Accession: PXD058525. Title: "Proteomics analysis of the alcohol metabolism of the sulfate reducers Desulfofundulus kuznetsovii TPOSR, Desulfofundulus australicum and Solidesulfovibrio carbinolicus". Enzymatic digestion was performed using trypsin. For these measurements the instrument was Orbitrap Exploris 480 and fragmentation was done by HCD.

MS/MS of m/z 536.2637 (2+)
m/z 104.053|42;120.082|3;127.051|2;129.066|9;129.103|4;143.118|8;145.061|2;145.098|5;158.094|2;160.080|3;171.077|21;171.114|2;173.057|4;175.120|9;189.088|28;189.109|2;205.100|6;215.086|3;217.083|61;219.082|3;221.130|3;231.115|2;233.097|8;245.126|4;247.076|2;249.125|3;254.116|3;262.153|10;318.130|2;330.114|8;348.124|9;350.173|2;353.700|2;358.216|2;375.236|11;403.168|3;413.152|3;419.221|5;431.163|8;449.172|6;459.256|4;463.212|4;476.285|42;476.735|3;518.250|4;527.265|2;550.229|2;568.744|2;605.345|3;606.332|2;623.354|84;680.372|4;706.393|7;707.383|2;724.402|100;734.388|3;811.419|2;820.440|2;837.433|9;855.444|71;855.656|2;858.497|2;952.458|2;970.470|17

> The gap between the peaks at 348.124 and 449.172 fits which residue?
The match is threonine (T): gap 101.048, residue mass 101.048.

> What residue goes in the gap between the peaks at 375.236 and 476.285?
Here the gap is 101.049, a match for threonine (T) with its residue mass of 101.048.

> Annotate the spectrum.
y1 +R at 175.120, y2 +S at 262.153, y3 +I at 375.236, y4 +T at 476.285, y5 +F at 623.354, y6 +T at 724.402, y7 +M at 855.444, y8 +D at 970.470, b2 +TD at 217.083, b3 +M at 348.124, b4 +T at 449.172, y1-NH3 at 158.094, y2-NH3 at 245.126, y4-NH3 at 459.256, y5-H2O at 605.345, y5-NH3 at 606.332, y6-H2O at 706.393, y6-H2O²⁺ at 353.700, y7-H2O at 837.433, y7-H2O²⁺ at 419.221, y8-H2O at 952.458, y8-H2O²⁺ at 476.735, b3-H2O at 330.114, b4-H2O at 431.163, a2 at 189.088, internal MT-CO at 205.100, internal MT-H2O at 215.086, internal DM-CO at 219.082, internal TF-CO at 221.130, internal TF-H2O at 231.115, internal MT at 233.097, internal DM at 247.076, internal TF at 249.125, internal TFT at 350.173, M immonium at 104.053, F immonium at 120.082

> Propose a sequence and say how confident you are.
#1 TDMTFTISR: confident

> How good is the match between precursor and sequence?
The theoretical m/z is 536.2606, which gives an error of +5.8 ppm.

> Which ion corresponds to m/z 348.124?
For m/z 348.124, the assignment is b3: the first 3 residues (TDM), charge 1+.

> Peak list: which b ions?
b2, b3 and b4.

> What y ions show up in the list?
y1, y2, y3, y4, y5, y6, y7 and y8.